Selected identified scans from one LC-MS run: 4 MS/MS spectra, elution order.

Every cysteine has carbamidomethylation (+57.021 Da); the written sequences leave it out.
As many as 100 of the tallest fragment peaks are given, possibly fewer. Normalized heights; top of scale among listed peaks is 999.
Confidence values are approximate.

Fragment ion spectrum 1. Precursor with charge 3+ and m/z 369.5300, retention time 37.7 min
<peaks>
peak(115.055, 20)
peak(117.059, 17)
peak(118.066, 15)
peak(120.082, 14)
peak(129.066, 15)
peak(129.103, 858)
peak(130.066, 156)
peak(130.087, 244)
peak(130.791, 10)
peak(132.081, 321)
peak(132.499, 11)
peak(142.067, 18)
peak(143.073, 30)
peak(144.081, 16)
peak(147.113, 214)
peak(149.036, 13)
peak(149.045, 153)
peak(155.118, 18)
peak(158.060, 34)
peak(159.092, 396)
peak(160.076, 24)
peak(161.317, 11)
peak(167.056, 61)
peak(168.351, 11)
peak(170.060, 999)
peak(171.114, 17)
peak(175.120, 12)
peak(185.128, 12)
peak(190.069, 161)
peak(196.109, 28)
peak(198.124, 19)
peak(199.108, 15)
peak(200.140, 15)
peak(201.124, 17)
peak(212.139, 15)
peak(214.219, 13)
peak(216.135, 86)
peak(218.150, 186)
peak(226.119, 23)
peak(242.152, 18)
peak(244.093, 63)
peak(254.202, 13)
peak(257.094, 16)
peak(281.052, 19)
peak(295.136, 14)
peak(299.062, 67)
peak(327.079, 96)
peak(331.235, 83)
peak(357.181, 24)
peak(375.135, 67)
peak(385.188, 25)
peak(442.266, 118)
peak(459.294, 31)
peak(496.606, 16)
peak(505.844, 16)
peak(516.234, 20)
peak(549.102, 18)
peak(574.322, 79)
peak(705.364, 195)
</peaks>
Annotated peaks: 147.11 is y1 +K, 218.15 is y2 +A, 331.24 is y3 +L, 459.29 is y4 +Q, 574.32 is y5 +D, 705.36 is y6 +M, 129.10 is y1-H2O, 130.09 is y1-NH3, 200.14 is y2-H2O, 201.12 is y2-NH3, 442.27 is y4-NH3, 385.19 is b3-NH3, 516.23 is b4-NH3, 375.14 is internal MDQ, 159.09 is Imm-W
Candidates:
#1 WSKMDQLAK, probability 0.90
PTMs: none
Monoisotopic mass: 1105.5590 Da
Matched intensity: 48%
Protein's organism: Homo sapiens

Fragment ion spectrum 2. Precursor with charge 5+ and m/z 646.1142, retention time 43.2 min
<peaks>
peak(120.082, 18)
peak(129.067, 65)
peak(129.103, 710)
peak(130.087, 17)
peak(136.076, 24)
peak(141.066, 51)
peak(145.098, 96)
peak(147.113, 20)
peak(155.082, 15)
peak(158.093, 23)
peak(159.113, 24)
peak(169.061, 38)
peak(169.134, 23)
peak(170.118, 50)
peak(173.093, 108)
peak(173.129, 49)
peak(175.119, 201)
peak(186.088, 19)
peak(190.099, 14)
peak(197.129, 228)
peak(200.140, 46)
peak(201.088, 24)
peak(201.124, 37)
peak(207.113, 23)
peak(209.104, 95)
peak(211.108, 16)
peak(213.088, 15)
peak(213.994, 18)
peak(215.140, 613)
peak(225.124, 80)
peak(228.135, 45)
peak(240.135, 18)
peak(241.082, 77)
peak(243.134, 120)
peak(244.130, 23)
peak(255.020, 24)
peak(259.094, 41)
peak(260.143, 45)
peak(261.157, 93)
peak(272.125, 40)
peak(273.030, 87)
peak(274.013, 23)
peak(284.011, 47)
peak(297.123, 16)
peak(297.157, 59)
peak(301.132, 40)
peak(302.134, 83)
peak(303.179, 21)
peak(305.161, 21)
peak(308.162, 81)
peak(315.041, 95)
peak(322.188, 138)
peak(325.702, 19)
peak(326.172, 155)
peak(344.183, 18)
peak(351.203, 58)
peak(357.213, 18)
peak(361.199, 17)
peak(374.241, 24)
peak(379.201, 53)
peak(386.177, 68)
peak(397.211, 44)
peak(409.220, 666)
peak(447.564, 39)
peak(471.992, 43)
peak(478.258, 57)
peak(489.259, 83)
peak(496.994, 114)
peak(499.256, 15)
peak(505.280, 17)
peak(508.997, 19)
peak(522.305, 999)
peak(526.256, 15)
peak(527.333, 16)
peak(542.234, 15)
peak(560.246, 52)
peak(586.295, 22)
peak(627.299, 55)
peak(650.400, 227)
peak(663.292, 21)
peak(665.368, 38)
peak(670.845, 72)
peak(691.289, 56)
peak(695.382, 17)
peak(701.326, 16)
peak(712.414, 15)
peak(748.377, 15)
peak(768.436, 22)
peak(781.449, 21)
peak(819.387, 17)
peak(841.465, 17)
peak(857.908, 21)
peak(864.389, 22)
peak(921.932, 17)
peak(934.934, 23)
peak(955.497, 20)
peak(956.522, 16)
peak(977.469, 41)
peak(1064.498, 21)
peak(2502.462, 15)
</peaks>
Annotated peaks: 175.12 is y1 +R, 322.19 is y2 +F, 409.22 is y3 +S, 522.31 is y4 +L, 650.40 is y5 +K, 325.70 is y5^2+, 781.45 is y6 +M, 955.50 is y8 +SS, 478.26 is y8^2+, 670.85 is y11^2+ +NRD, 447.56 is y11^3+, 921.93 is y15^2+, 243.13 is b2 +EL, 344.18 is b3 +T, 158.09 is y1-NH3, 305.16 is y2-NH3, 505.28 is y4-NH3, 225.12 is b2-H2O, 326.17 is b3-H2O, 397.21 is b4-H2O, 526.26 is b5-H2O, 748.38 is b13-H2O^2+, 934.93 is b16-H2O^2+, 215.14 is a2, 145.10 is internal TA-CO, 155.08 is internal TA-H2O, 173.09 is internal TA, 173.13 is internal LS-CO, 186.09 is internal GQ, 201.09 is internal AE, 201.12 is internal LS, 241.08 is internal EE-H2O, 259.09 is internal EE, 260.14 is internal MK, 302.13 is internal TAE, 386.18 is internal DNR, 527.33 is internal EKRL, 120.08 is Imm-F
Candidates:
#1 ELTAEKRLEGQEEEEDNRDSSMKLSFR, probability 0.90
PTMs: none
Monoisotopic mass: 3225.5208 Da
Matched intensity: 58%
Protein's organism: Homo sapiens

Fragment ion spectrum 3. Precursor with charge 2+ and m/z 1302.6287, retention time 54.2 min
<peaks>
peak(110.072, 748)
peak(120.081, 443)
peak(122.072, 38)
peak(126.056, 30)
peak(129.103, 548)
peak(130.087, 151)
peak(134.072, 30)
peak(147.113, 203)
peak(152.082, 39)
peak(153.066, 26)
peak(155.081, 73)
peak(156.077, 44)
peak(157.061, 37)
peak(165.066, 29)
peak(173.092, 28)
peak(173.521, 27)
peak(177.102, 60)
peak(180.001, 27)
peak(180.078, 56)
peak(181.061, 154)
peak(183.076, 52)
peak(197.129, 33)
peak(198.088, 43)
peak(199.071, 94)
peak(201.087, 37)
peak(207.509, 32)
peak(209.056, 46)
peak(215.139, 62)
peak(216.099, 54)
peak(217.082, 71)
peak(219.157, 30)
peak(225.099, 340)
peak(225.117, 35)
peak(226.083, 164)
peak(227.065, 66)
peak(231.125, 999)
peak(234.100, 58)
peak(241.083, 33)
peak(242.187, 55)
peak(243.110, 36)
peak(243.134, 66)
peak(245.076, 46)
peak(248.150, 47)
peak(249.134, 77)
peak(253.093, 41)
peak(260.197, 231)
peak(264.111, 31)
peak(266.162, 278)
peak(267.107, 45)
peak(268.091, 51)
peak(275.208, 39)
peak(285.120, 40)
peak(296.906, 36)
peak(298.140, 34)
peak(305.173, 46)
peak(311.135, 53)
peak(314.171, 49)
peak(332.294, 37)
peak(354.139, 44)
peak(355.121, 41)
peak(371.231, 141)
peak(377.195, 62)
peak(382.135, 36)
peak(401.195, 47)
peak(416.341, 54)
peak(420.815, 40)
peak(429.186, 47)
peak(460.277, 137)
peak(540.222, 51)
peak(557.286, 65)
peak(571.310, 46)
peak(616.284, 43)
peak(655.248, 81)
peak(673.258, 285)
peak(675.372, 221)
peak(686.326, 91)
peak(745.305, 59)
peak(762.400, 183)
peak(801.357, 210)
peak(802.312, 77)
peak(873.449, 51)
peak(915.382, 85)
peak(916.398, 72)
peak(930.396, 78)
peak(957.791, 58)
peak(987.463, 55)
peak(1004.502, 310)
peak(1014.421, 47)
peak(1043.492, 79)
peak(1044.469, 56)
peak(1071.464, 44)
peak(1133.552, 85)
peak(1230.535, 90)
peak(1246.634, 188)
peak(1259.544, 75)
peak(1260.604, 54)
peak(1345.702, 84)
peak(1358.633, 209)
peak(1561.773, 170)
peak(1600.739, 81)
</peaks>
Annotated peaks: 147.11 is y1 +K, 260.20 is y2 +L, 460.28 is y4 +AE, 675.37 is y6 +SQ, 762.40 is y7 +S, 1004.50 is y9 +NQ, 1133.55 is y10 +E, 1246.63 is y11 +L, 1345.70 is y12 +V, 1561.77 is y14 +SE, 266.16 is b2 +KH, 557.29 is b5 +SGF, 686.33 is b6 +E, 801.36 is b7 +D, 930.40 is b8 +E, 1043.49 is b9 +L, 1259.54 is b11 +SE, 1358.63 is b12 +V, 1600.74 is b14 +LE, 129.10 is y1-H2O, 130.09 is y1-NH3, 242.19 is y2-H2O, 371.23 is y3-H2O, 571.31 is y5-NH3, 987.46 is y9-NH3, 248.15 is b2-H2O, 249.13 is b2-NH3, 173.09 is internal AE-CO, 183.08 is internal AE-H2O, 198.09 is internal QS-H2O, 199.07 is internal SE-H2O, 201.09 is internal AE, 215.14 is internal EL-CO, 216.10 is internal QS, 217.08 is internal SE, 225.10 is internal HS, 227.07 is internal ED-H2O, 243.11 is internal NQ, 243.13 is internal EL, 245.08 is internal ED, 314.17 is internal AEL, 429.19 is internal HSGF, 110.07 is Imm-H, 120.08 is Imm-F
Candidates:
#1 KHSGFEDELSEVLENQSSQAELK, probability 0.99
PTMs: none
Monoisotopic mass: 2603.2351 Da
Matched intensity: 61%
Protein's organism: Homo sapiens

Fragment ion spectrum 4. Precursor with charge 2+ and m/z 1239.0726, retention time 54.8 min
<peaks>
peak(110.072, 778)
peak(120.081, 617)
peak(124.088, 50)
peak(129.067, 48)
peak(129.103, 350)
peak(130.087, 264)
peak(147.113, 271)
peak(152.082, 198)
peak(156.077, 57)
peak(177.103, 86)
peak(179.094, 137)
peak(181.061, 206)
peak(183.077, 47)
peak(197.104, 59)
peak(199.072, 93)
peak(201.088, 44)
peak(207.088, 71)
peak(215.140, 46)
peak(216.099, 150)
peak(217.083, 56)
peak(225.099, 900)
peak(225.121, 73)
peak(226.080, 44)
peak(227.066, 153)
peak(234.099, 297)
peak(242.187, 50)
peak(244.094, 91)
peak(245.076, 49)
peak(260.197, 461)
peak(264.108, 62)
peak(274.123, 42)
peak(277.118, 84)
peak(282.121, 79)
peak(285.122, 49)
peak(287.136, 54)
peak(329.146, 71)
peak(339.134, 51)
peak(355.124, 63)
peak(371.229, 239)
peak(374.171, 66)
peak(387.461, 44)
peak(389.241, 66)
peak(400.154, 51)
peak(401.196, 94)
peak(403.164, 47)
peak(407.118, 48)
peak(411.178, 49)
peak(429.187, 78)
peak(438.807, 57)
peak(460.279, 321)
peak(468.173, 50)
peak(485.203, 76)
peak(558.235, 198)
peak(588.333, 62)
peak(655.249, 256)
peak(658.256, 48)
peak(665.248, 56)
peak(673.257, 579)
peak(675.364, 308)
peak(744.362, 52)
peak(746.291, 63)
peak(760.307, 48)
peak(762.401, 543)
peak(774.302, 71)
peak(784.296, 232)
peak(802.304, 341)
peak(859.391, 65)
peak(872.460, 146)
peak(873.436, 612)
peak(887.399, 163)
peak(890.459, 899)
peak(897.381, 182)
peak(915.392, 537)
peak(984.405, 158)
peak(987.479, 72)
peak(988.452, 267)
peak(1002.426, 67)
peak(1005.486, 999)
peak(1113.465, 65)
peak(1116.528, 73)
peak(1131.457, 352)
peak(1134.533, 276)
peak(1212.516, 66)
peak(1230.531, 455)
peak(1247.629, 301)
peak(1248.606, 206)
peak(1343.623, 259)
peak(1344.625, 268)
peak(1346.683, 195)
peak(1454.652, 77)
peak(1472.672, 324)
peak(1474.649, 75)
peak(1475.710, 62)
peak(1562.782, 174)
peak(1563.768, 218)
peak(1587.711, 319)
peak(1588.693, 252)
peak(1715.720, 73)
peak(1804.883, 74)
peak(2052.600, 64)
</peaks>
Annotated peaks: 147.11 is y1 +K, 260.20 is y2 +L, 389.24 is y3 +E, 460.28 is y4 +A, 588.33 is y5 +Q, 675.36 is y6 +S, 762.40 is y7 +S, 890.46 is y8 +Q, 1005.49 is y9 +N(+0.98), 1134.53 is y10 +E, 1247.63 is y11 +L, 1346.68 is y12 +V, 1475.71 is y13 +E, 1562.78 is y14 +S, 1804.88 is y16 +EL, 225.10 is b2 +HS, 282.12 is b3 +G, 429.19 is b4 +F, 558.24 is b5 +E, 673.26 is b6 +D, 802.30 is b7 +E, 915.39 is b8 +L, 1002.43 is b9 +S, 1131.46 is b10 +E, 1230.53 is b11 +V, 1343.62 is b12 +L, 1472.67 is b13 +E, 1587.71 is b14 +N(+0.98), 1715.72 is b15 +Q, 129.10 is y1-H2O, 130.09 is y1-NH3, 242.19 is y2-H2O, 371.23 is y3-H2O, 872.46 is y8-H2O, 873.44 is y8-NH3, 987.48 is y9-H2O, 988.45 is y9-NH3, 1116.53 is y10-H2O, 207.09 is b2-H2O, 264.11 is b3-H2O, 411.18 is b4-H2O, 655.25 is b6-H2O, 784.30 is b7-H2O, 897.38 is b8-H2O, 984.41 is b9-H2O, 1113.47 is b10-H2O, 1212.52 is b11-H2O, 1454.65 is b13-H2O, 197.10 is a2, 401.20 is a4, 183.08 is internal AE-H2O, 199.07 is internal SE-H2O, 201.09 is internal AE, 216.10 is internal QS, 217.08 is internal SE, 227.07 is internal ED-H2O, 244.09 is internal N(+0.98)Q, 245.08 is internal ED, 277.12 is internal FE, 287.14 is internal SQA, 329.15 is internal QAE, 374.17 is internal SSQA, 110.07 is Imm-H, 120.08 is Imm-F, 1344.63 is b12 isotope
Candidates:
#1 HSGFEDELSEVLEN(+0.98)QSSQAELK, probability 0.99
PTMs: deamidation on N14
Monoisotopic mass: 2476.1242 Da
Matched intensity: 83%
Protein's organism: Homo sapiens

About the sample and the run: The sample material stems from Homo sapiens. The peptides come from proteins digested with trypsin. The experiment used HCD for fragmentation.